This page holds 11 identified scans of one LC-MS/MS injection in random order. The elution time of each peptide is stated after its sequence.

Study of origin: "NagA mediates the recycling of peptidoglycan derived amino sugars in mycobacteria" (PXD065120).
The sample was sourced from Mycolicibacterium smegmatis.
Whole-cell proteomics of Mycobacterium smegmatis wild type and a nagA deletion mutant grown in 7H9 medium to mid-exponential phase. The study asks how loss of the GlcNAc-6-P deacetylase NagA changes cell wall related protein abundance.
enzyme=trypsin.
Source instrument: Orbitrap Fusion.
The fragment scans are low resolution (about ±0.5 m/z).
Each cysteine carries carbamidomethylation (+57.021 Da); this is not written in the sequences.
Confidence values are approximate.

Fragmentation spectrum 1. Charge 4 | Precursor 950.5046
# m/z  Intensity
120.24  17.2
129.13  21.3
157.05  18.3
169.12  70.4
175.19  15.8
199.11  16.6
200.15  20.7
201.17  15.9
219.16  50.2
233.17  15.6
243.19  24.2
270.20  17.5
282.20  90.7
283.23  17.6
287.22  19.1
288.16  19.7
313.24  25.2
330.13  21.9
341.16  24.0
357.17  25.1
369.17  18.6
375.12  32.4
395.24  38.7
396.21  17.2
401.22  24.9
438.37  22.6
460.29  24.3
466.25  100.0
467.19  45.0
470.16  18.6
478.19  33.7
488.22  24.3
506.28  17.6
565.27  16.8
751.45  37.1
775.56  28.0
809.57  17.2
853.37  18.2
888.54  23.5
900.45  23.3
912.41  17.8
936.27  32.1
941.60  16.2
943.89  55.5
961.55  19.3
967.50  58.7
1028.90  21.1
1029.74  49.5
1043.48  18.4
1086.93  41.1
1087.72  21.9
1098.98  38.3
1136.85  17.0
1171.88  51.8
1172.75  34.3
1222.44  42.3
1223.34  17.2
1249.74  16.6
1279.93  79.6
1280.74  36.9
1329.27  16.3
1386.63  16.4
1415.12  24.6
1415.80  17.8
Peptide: FASSLPALLAGGGVDTGIDSVALHHYLTFHSVVPPPR
ID confidence: near certain
Other candidates: -
Fragment annotation: 466.25 y4, 1279.93 y23^2, 967.50 y28^3, 943.89 y27^3, 1171.88 y21^2, 219.16 b2, 1222.44 y22^2, 1086.93 y19^2, 1098.98 y32^3, 751.45 y7, 375.12 b4-18, 936.27 y16^2, 775.56 y13^2 or y21-18^3, 1415.12 y27^2, 488.22 b5-18, 888.54 y8, 900.45 b9, 288.16 b3-18, 369.17 y3, 157.05 y1-18, 506.28 b5, 565.27 y5, 1249.74 y11, 1386.63 y26^2, 1329.27 y24^2, 175.19 y1
RT: 101.5 min

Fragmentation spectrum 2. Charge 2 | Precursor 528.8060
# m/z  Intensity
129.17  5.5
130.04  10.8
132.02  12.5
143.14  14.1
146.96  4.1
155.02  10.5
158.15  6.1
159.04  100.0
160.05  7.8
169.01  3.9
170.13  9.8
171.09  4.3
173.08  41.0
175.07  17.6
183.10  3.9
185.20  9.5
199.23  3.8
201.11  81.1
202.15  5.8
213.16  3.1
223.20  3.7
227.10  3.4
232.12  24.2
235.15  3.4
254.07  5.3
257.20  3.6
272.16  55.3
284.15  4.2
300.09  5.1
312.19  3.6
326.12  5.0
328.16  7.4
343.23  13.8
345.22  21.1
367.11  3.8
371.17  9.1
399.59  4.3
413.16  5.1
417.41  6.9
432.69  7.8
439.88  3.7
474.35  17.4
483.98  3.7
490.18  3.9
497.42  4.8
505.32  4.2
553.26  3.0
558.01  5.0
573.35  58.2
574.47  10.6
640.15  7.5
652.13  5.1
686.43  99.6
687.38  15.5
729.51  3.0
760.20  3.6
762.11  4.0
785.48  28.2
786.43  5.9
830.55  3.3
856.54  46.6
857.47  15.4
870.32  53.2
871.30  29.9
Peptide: AEAVIVEAVR
ID confidence: near certain
Other candidates: -
Fragment annotation: 686.43 y6, 201.11 b2, 573.35 y5, 272.16 b3, 856.54 y8, 173.08 a2, 785.48 y7, 345.22 y3, 175.07 y1, 474.35 y4, 687.38 y6+i, 857.47 y8+i, 343.23 a4, 574.47 y5+i, 371.17 b4, 328.16 y3-17, 158.15 y1-17, 786.43 y7+i, 254.07 b3-18, 183.10 b2-18, 257.20 y2-17
RT: 41.7 min

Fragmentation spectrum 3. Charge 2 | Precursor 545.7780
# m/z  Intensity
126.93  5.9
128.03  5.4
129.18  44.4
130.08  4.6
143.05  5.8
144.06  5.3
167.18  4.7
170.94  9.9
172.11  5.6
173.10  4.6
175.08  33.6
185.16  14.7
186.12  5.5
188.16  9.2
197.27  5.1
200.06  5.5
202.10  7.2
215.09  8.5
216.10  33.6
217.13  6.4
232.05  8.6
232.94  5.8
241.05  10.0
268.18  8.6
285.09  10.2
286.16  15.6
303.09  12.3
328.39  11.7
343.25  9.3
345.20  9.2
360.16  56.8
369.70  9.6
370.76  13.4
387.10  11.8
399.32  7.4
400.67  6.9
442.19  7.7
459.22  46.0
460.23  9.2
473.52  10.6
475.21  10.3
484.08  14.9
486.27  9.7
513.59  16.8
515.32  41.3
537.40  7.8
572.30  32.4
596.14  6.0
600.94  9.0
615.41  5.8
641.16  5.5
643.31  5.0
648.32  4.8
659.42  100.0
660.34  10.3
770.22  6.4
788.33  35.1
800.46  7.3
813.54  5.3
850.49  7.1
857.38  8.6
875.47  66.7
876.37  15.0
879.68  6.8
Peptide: TNSESIVGAGR
ID confidence: near certain
Other candidates: -
Fragment annotation: 659.42 y7, 875.47 y9, 360.16 y4, 459.22 y5, 788.33 y8 or b8, 175.08 y1, 216.10 b2, 572.30 y6, 286.16 y3-17 or b3-17, 876.37 y9+i, 303.09 y3 or b3, 660.34 y7+i, 285.09 b3-18 or y3-18, 460.23 y5+i, 188.16 a2, 857.38 y9-18, 232.05 y2, 215.09 y2-17, 442.19 y5-17
RT: 25.1 min

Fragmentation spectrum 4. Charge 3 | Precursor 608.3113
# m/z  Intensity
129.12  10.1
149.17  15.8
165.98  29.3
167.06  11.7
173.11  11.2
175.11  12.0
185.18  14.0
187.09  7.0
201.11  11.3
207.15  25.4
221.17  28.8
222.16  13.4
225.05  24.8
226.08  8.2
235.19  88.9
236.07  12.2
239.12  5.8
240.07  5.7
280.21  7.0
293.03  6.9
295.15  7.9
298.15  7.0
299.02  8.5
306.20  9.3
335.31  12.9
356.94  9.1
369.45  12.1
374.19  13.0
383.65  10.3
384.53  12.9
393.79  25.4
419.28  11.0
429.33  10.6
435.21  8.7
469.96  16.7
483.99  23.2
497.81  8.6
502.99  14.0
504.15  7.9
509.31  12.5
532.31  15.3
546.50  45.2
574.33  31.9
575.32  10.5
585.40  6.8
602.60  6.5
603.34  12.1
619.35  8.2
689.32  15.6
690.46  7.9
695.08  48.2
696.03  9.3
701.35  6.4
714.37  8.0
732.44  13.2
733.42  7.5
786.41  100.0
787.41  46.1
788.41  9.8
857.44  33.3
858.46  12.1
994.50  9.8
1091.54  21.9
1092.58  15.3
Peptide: ISPHPSIPHAPDAEAQR
ID confidence: near certain
Other candidates: -
Fragment annotation: 786.41 y7, 695.08 y13^2, 787.41 y7+i, 546.50 y10^2, 857.44 y8, 574.33 y5, 393.79 y7^2, 483.99 b9^2 or b14^3, 1091.54 y10, 689.32 y6, 532.31 b5, 1092.58 y10+i, 732.44 b7, 374.19 y3, 509.31 y14^3, 858.46 y8+i, 175.11 y1, 201.11 b2, 173.11 a2, 429.33 y8^2, 575.32 y5+i, 994.50 y9, 435.21 b4, 497.81 y9^2, 619.35 b6, 714.37 b7-18, 690.46 y6+i, 733.42 b7+i, 298.15 b3, 280.21 b3-18
RT: 29.5 min

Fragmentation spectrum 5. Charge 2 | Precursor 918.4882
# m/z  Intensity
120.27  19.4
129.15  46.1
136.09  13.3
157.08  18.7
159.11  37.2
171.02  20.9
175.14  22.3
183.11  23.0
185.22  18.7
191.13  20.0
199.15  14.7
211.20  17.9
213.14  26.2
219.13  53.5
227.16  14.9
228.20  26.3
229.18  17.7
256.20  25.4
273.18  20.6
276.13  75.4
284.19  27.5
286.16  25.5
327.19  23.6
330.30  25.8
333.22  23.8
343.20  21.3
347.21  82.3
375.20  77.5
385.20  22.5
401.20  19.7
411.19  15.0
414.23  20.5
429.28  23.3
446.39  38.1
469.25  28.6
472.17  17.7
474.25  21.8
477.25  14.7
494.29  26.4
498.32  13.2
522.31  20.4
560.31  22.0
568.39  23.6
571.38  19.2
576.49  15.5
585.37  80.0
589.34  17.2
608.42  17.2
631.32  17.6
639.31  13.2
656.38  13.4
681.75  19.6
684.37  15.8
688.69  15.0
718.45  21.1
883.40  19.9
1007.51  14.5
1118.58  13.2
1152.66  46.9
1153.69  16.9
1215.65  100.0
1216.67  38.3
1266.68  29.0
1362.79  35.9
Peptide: FAGVVFPGETLSANIWK
ID confidence: near certain
Other candidates: -
Fragment annotation: 1215.65 y11, 347.21 a4, 375.20 b4, 276.13 b3, 219.13 b2, 129.15 y1-18, 1216.67 y11+i, 446.39 y3, 159.11 imm(W), 1362.79 y12, 333.22 y2, 429.28 y3-17, 560.31 y4, 474.25 b5, 718.45 y6 or b7, 191.13 a2, 631.32 y5, 608.42 y11^2, 1118.58 y10 or b11
RT: 103.5 min

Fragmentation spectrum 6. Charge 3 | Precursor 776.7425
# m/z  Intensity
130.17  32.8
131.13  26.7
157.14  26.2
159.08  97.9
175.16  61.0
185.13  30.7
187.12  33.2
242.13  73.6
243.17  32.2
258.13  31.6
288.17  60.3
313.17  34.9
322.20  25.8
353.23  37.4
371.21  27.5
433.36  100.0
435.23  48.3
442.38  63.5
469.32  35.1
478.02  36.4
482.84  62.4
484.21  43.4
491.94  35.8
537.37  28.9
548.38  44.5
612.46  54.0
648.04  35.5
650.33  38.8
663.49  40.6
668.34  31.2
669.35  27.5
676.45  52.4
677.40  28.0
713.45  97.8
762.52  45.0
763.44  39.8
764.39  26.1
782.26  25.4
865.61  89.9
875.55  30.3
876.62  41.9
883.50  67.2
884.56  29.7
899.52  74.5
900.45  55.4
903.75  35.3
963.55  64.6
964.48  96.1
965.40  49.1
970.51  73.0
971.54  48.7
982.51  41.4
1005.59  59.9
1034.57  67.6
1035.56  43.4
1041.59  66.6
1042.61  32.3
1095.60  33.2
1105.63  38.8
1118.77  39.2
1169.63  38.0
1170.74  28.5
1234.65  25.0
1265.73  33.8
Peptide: SQHTTINTVLQAAWTQLLM[+15.9949]R
ID confidence: near certain
Other candidates: -
Fragment annotation: 159.08 imm(W), 964.48 b9-18, 1034.57 y8, 883.50 b8, 963.55 y7, 442.38 b8^2, 175.16 y1, 612.46 b11^2, 676.45 y5, 965.40 b9-18+i, 435.23 y3, 548.38 y4, 1035.56 y8+i, 982.51 b9, 650.33 b6-18, 1105.63 y9, 353.23 b3, 491.94 b9^2, 648.04 b12^2, 1095.60 b10, 668.34 b6, 884.56 b8+i, 537.37 b5-18, 677.40 y5+i, 157.14 y1-18, 322.20 y2, 782.26 b7
RT: 104.1 min

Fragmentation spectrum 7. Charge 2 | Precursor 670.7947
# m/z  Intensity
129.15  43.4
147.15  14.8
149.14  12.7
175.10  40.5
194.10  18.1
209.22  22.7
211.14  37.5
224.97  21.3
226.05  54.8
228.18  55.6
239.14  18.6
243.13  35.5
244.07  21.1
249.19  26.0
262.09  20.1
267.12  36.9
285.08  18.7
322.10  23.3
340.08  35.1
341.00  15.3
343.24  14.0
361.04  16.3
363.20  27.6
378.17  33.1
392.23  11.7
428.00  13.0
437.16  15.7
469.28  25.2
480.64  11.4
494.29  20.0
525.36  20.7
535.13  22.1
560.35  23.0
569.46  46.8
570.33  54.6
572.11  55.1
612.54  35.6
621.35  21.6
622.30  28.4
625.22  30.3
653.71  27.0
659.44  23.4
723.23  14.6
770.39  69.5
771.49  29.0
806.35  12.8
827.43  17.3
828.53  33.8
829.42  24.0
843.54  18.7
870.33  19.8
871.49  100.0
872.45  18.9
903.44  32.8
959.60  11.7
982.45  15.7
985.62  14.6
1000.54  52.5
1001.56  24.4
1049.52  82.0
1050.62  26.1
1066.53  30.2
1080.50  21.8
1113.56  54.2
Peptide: VQGADM[+15.9949]TQMTDK
ID confidence: near certain
Other candidates: -
Fragment annotation: 228.18 b2, 1113.56 y10, 129.15 y1-18, 211.14 b2-17, 267.12 b3-18, 622.30 y5, 363.20 y3, 621.35 y11^2, 262.09 y2, 494.29 y4, 870.33 y7, 285.08 b3, 147.15 y1, 723.23 y6, 985.62 y8
RT: 21.2 min

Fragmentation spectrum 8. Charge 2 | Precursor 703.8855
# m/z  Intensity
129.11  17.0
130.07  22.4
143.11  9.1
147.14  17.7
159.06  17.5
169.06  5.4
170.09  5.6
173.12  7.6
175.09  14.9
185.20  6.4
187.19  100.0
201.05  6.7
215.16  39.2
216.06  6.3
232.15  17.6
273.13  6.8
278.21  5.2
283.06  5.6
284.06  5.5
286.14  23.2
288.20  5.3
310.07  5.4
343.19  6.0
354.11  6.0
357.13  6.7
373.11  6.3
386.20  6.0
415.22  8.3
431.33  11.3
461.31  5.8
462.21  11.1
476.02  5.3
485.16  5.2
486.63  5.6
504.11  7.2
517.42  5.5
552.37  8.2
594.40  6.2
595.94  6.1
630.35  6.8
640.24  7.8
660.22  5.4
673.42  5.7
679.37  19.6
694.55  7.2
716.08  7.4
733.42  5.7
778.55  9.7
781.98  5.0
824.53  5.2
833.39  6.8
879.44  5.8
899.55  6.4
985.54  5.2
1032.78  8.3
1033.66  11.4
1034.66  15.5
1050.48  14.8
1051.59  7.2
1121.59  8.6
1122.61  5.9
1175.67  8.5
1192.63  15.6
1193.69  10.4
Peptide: TIAAGNTVFTNVAK
ID confidence: near certain
Other candidates: -
Fragment annotation: 187.19 a2, 215.16 b2, 286.14 b3, 130.07 y1-17, 679.37 y6, 147.14 y1, 129.11 y1-18, 1192.63 y12, 1050.48 y10, 431.33 y4, 1193.69 y12+i, 778.55 y7, 1121.59 y11, 1175.67 y12-17, 552.37 y11-18^2, 1051.59 y10+i, 357.13 b4, 201.05 y2-17, 386.20 a5, 1122.61 y11+i, 879.44 y8
RT: 49.1 min

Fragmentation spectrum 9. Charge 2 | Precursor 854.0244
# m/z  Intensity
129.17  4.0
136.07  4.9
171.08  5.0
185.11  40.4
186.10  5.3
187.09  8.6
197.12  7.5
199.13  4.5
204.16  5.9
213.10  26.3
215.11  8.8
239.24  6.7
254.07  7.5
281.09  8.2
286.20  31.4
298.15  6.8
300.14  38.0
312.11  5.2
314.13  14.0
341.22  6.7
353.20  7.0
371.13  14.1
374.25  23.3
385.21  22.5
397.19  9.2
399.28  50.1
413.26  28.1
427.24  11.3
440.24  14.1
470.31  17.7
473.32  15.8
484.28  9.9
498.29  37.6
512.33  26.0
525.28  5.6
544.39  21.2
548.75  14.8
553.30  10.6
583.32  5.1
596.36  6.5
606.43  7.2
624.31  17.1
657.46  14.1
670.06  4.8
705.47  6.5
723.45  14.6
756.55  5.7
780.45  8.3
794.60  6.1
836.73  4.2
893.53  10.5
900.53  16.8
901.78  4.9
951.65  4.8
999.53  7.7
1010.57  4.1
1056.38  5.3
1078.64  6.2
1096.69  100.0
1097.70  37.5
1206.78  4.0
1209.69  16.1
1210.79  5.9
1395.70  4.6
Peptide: LVVDALPVGSVLAVGLGK
ID confidence: near certain
Other candidates: -
Fragment annotation: 1096.69 y12, 399.28 a4, 185.11 a2, 300.14 y3-17, 498.29 b5, 1097.70 y12+i, 413.26 y9-18^2, 213.10 b2, 374.25 y4, 544.39 y6, 470.31 a5, 900.53 y10, 1209.69 y13, 473.32 y5, 548.75 y12^2, 657.46 y7, 427.24 b4, 187.09 y2-17, 999.53 y11, 596.36 y13-18^2, 1078.64 y12-18, 204.16 y2, 1210.79 y13+i, 756.55 y8, 312.11 b3, 583.32 a6, 951.65 b10, 1395.70 y15, 129.17 y1-18, 1206.78 a13
RT: 104.9 min

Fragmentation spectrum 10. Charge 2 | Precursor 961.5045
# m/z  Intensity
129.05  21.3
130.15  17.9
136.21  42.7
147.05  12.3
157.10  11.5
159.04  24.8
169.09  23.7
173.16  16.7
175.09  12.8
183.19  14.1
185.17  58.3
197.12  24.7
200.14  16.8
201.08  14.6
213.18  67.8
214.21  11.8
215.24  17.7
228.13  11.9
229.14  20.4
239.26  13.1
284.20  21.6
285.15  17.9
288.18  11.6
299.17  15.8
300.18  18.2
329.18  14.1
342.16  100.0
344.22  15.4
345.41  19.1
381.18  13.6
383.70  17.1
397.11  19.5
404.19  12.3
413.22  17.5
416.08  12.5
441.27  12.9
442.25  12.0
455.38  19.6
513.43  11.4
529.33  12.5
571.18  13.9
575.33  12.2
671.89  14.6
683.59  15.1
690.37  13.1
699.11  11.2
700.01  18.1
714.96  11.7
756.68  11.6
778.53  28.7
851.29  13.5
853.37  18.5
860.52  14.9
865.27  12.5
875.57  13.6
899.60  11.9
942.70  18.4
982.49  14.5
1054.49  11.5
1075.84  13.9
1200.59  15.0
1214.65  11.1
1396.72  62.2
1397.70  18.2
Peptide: IVEIAPVFAEYQANTTR
ID confidence: near certain
Other candidates: -
Fragment annotation: 342.16 b3, 213.18 b2, 1396.72 y12, 185.17 a2, 136.21 imm(Y), 455.38 b4, 853.37 y7, 1397.70 y12+i, 1200.59 y10, 982.49 y8, 690.37 y6, 175.09 y1, 157.10 y1-18, 699.11 y12^2, 1214.65 b11-18
RT: 86.9 min

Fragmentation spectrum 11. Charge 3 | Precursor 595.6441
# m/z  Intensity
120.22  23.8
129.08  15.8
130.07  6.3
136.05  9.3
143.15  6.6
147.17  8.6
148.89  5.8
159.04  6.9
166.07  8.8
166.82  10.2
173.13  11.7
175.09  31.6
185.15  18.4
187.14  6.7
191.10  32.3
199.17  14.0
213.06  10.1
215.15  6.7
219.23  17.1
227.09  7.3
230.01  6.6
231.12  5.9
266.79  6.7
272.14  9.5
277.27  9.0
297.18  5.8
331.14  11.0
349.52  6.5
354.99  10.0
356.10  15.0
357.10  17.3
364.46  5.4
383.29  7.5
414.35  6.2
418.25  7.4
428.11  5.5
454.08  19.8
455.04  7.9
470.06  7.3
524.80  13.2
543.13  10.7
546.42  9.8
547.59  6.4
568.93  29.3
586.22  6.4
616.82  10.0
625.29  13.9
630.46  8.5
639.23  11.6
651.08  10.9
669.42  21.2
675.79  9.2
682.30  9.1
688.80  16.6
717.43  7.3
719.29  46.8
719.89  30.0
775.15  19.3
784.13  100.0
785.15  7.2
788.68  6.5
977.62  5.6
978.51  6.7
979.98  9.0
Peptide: AFETSLTEGLLYERR
ID confidence: near certain
Other candidates: -
Fragment annotation: 784.13 y13^2, 719.29 y12^2, 191.10 a2, 175.09 y1, 568.93 y9^2, 120.22 imm(F), 454.08 y7^2, 219.23 b2, 625.29 y10^2, 331.14 y2, 136.05 imm(Y), 166.07 y2^2
RT: 69.8 min